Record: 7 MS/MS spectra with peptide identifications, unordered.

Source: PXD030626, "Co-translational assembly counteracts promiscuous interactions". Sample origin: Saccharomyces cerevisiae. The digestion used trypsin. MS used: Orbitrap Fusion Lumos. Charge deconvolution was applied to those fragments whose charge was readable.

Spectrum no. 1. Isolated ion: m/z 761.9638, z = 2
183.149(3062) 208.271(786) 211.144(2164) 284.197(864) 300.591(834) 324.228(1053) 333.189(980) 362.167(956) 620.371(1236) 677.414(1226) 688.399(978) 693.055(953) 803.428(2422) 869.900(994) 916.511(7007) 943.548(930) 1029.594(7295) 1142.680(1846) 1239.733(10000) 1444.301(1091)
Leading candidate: GILPIILDELISAR
Confidence in the match: 0.99
Alternatives: nothing close
Fragment assignments:
183.149(3062)[internal-LP-CO] 208.271(786)[n/a] 211.144(2164)[internal-LP] 284.197(864)[b3] 300.591(834)[n/a] 324.228(1053)[internal-ILP] 333.189(980)[y3] 362.167(956)[n/a] 620.371(1236)[y11^2] 677.414(1226)[n/a] 688.399(978)[y6] 693.055(953)[n/a] 803.428(2422)[y7] 869.900(994)[n/a] 916.511(7007)[y8] 943.548(930)[n/a] 1029.594(7295)[y9] 1142.680(1846)[y10] 1239.733(10000)[y11] 1444.301(1091)[n/a]

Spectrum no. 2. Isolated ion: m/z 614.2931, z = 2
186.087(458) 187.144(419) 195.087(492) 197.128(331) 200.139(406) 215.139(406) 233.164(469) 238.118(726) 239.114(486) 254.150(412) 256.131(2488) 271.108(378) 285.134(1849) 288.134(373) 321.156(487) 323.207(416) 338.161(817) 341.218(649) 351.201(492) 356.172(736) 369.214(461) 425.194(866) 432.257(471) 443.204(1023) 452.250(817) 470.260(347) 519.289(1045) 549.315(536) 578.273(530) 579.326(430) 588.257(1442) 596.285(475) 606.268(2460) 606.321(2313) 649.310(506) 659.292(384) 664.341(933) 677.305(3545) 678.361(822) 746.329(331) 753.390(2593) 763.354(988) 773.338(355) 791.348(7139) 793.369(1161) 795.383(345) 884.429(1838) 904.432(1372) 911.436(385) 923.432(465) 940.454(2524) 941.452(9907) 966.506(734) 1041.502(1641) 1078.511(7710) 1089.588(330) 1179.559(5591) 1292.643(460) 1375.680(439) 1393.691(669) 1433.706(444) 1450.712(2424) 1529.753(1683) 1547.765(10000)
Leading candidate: WTFDEFVQR
Confidence in the match: 0.90
Alternatives: nothing close
Fragment assignments:
186.087(458)[n/a] 187.144(419)[n/a] 195.087(492)[n/a] 197.128(331)[n/a] 200.139(406)[n/a] 215.139(406)[n/a] 233.164(469)[n/a] 238.118(726)[n/a] 239.114(486)[n/a] 254.150(412)[n/a] 256.131(2488)[n/a] 271.108(378)[n/a] 285.134(1849)[n/a] 288.134(373)[b2] 321.156(487)[n/a] 323.207(416)[n/a] 338.161(817)[n/a] 341.218(649)[n/a] 351.201(492)[n/a] 356.172(736)[n/a] 369.214(461)[n/a] 425.194(866)[n/a] 432.257(471)[n/a] 443.204(1023)[n/a] 452.250(817)[n/a] 470.260(347)[n/a] 519.289(1045)[n/a] 549.315(536)[y4] 578.273(530)[n/a] 579.326(430)[n/a] 588.257(1442)[n/a] 596.285(475)[n/a] 606.268(2460)[n/a] 606.321(2313)[n/a] 649.310(506)[n/a] 659.292(384)[n/a] 664.341(933)[n/a] 677.305(3545)[n/a] 678.361(822)[y5] 746.329(331)[n/a] 753.390(2593)[n/a] 763.354(988)[n/a] 773.338(355)[n/a] 791.348(7139)[n/a] 793.369(1161)[n/a] 795.383(345)[n/a] 884.429(1838)[n/a] 904.432(1372)[n/a] 911.436(385)[n/a] 923.432(465)[y7-NH3] 940.454(2524)[y7] 941.452(9907)[n/a] 966.506(734)[n/a] 1041.502(1641)[y8] 1078.511(7710)[n/a] 1089.588(330)[n/a] 1179.559(5591)[n/a] 1292.643(460)[n/a] 1375.680(439)[n/a] 1393.691(669)[n/a] 1433.706(444)[n/a] 1450.712(2424)[n/a] 1529.753(1683)[n/a] 1547.765(10000)[n/a]

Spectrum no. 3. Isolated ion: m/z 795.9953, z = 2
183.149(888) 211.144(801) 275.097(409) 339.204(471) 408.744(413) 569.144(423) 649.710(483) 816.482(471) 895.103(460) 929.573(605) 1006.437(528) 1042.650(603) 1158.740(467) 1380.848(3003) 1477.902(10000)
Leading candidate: IPPLQLIEIISNLK
Confidence in the match: 0.90
Alternatives: nothing close
Fragment assignments:
183.149(888)[a2] 211.144(801)[b2] 275.097(409)[n/a] 339.204(471)[internal-PLQ] 408.744(413)[y7^2] 569.144(423)[n/a] 649.710(483)[n/a] 816.482(471)[y7] 895.103(460)[n/a] 929.573(605)[y8] 1006.437(528)[n/a] 1042.650(603)[y9] 1158.740(467)[n/a] 1380.848(3003)[y12] 1477.902(10000)[y13]

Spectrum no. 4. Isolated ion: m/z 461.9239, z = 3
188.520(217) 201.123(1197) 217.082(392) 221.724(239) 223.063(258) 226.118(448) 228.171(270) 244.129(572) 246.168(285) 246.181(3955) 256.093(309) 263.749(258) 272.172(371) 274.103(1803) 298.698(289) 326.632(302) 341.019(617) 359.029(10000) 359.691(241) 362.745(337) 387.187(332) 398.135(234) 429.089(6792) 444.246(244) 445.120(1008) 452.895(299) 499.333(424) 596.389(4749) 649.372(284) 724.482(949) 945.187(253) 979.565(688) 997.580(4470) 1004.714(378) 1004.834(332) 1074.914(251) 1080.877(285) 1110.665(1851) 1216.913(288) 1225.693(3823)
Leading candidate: SADIGTDKPVKPR
Confidence in the match: 0.99
Alternatives: nothing close
Fragment assignments:
188.520(217)[n/a] 201.123(1197)[n/a] 217.082(392)[internal-TD] 221.724(239)[n/a] 223.063(258)[n/a] 226.118(448)[n/a] 228.171(270)[internal-VK] 244.129(572)[internal-DK] 246.168(285)[n/a] 246.181(3955)[n/a] 256.093(309)[b3-H2O] 263.749(258)[n/a] 272.172(371)[y2] 274.103(1803)[b3] 298.698(289)[y5^2] 326.632(302)[n/a] 341.019(617)[n/a] 359.029(10000)[n/a] 359.691(241)[n/a] 362.745(337)[y6^2] 387.187(332)[b4] 398.135(234)[n/a] 429.089(6792)[n/a] 444.246(244)[n/a] 445.120(1008)[n/a] 452.895(299)[n/a] 499.333(424)[y4] 596.389(4749)[y5] 649.372(284)[n/a] 724.482(949)[y6] 945.187(253)[n/a] 979.565(688)[y9-H2O] 997.580(4470)[y9] 1004.714(378)[n/a] 1004.834(332)[n/a] 1074.914(251)[n/a] 1080.877(285)[n/a] 1110.665(1851)[y10] 1216.913(288)[n/a] 1225.693(3823)[y11]

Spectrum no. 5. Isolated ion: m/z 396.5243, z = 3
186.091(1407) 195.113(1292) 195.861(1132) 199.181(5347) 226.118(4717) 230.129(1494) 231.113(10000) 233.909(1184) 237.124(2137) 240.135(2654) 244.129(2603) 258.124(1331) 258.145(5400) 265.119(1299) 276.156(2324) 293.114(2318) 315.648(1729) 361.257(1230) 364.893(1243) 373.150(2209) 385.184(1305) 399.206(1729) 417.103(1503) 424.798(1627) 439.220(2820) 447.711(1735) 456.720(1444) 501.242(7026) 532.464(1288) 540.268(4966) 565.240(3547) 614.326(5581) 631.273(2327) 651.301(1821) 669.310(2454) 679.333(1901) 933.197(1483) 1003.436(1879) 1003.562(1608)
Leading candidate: QFDKETYEK
Confidence in the match: 0.99
Alternatives: nothing close
Fragment assignments:
186.091(1407)[n/a] 195.113(1292)[n/a] 195.861(1132)[n/a] 199.181(5347)[n/a] 226.118(4717)[n/a] 230.129(1494)[n/a] 231.113(10000)[n/a] 233.909(1184)[n/a] 237.124(2137)[n/a] 240.135(2654)[n/a] 244.129(2603)[n/a] 258.124(1331)[b2-H2O] 258.145(5400)[y2-H2O] 265.119(1299)[n/a] 276.156(2324)[y2] 293.114(2318)[n/a] 315.648(1729)[b5-H2O^2] 361.257(1230)[n/a] 364.893(1243)[n/a] 373.150(2209)[b3-H2O] 385.184(1305)[n/a] 399.206(1729)[y6^2] 417.103(1503)[n/a] 424.798(1627)[n/a] 439.220(2820)[y3] 447.711(1735)[n/a] 456.720(1444)[y7^2] 501.242(7026)[b4-H2O] 532.464(1288)[n/a] 540.268(4966)[y4] 565.240(3547)[n/a] 614.326(5581)[n/a] 631.273(2327)[b5-NH3] 651.301(1821)[y5-H2O] 669.310(2454)[y5] 679.333(1901)[n/a] 933.197(1483)[n/a] 1003.436(1879)[n/a] 1003.562(1608)[n/a]

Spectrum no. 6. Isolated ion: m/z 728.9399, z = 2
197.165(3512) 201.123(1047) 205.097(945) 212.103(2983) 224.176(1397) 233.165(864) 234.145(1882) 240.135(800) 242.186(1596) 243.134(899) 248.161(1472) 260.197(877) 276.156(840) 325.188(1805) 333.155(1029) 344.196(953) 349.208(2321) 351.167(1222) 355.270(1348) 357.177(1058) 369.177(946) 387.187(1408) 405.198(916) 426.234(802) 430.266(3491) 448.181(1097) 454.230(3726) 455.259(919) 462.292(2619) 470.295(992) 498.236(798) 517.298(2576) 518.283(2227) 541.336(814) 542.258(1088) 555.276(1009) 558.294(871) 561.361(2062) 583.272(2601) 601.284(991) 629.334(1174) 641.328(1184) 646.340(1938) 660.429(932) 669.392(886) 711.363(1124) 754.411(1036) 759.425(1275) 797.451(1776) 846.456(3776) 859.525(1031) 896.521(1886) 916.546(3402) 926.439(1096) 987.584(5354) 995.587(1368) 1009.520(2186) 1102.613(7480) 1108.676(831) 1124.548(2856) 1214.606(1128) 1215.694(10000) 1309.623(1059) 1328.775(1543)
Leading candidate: KIIDAGAQVVLTTK
Confidence in the match: 0.99
Alternatives: nothing close
Fragment assignments:
197.165(3512)[n/a] 201.123(1047)[n/a] 205.097(945)[n/a] 212.103(2983)[n/a] 224.176(1397)[b2-H2O] 233.165(864)[n/a] 234.145(1882)[n/a] 240.135(800)[n/a] 242.186(1596)[b2] 243.134(899)[n/a] 248.161(1472)[y2] 260.197(877)[n/a] 276.156(840)[n/a] 325.188(1805)[n/a] 333.155(1029)[n/a] 344.196(953)[n/a] 349.208(2321)[y3] 351.167(1222)[n/a] 355.270(1348)[b3] 357.177(1058)[internal-IDAG] 369.177(946)[n/a] 387.187(1408)[n/a] 405.198(916)[n/a] 426.234(802)[n/a] 430.266(3491)[y8^2] 448.181(1097)[n/a] 454.230(3726)[n/a] 455.259(919)[n/a] 462.292(2619)[y4] 470.295(992)[b4] 498.236(798)[n/a] 517.298(2576)[n/a] 518.283(2227)[n/a] 541.336(814)[b5] 542.258(1088)[n/a] 555.276(1009)[n/a] 558.294(871)[n/a] 561.361(2062)[y5] 583.272(2601)[n/a] 601.284(991)[n/a] 629.334(1174)[n/a] 641.328(1184)[n/a] 646.340(1938)[n/a] 660.429(932)[y6] 669.392(886)[b7] 711.363(1124)[n/a] 754.411(1036)[n/a] 759.425(1275)[n/a] 797.451(1776)[b8] 846.456(3776)[n/a] 859.525(1031)[y8] 896.521(1886)[b9] 916.546(3402)[y9] 926.439(1096)[n/a] 987.584(5354)[y10] 995.587(1368)[b10] 1009.520(2186)[n/a] 1102.613(7480)[y11] 1108.676(831)[b11] 1124.548(2856)[n/a] 1214.606(1128)[n/a] 1215.694(10000)[y12] 1309.623(1059)[n/a] 1328.775(1543)[y13]

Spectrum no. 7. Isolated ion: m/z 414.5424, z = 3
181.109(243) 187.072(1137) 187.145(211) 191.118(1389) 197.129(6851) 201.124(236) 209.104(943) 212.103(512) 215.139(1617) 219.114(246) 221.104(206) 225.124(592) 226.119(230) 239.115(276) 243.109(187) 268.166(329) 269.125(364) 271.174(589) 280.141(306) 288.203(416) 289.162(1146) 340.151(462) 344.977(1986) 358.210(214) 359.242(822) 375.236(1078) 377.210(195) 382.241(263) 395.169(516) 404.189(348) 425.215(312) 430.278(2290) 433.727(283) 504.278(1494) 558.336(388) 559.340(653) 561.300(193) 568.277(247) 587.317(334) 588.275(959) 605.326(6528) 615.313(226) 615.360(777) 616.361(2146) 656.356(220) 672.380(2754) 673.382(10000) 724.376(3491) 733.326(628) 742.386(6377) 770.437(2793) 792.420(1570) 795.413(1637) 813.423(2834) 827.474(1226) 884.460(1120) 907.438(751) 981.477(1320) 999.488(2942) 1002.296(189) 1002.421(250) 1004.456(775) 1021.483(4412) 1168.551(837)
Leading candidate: EIDAAHTESIR
Confidence in the match: 0.99
Alternatives: nothing close
Fragment assignments:
181.109(243)[n/a] 187.072(1137)[n/a] 187.145(211)[n/a] 191.118(1389)[n/a] 197.129(6851)[n/a] 201.124(236)[n/a] 209.104(943)[n/a] 212.103(512)[n/a] 215.139(1617)[a2] 219.114(246)[n/a] 221.104(206)[n/a] 225.124(592)[b2-H2O] 226.119(230)[n/a] 239.115(276)[n/a] 243.109(187)[n/a] 268.166(329)[n/a] 269.125(364)[n/a] 271.174(589)[y2-NH3] 280.141(306)[internal-AAH] 288.203(416)[y2] 289.162(1146)[n/a] 340.151(462)[b3-H2O] 344.977(1986)[n/a] 358.210(214)[y3-NH3] 359.242(822)[n/a] 375.236(1078)[y3] 377.210(195)[n/a] 382.241(263)[n/a] 395.169(516)[internal-DAAH] 404.189(348)[n/a] 425.215(312)[n/a] 430.278(2290)[n/a] 433.727(283)[y8-H2O^2] 504.278(1494)[y4] 558.336(388)[n/a] 559.340(653)[n/a] 561.300(193)[n/a] 568.277(247)[n/a] 587.317(334)[y5-H2O] 588.275(959)[n/a] 605.326(6528)[y5] 615.313(226)[n/a] 615.360(777)[n/a] 616.361(2146)[n/a] 656.356(220)[n/a] 672.380(2754)[n/a] 673.382(10000)[n/a] 724.376(3491)[y6-H2O] 733.326(628)[n/a] 742.386(6377)[y6] 770.437(2793)[n/a] 792.420(1570)[n/a] 795.413(1637)[y7-H2O] 813.423(2834)[y7] 827.474(1226)[n/a] 884.460(1120)[y8] 907.438(751)[n/a] 981.477(1320)[y9-H2O] 999.488(2942)[y9] 1002.296(189)[n/a] 1002.421(250)[n/a] 1004.456(775)[n/a] 1021.483(4412)[n/a] 1168.551(837)[n/a]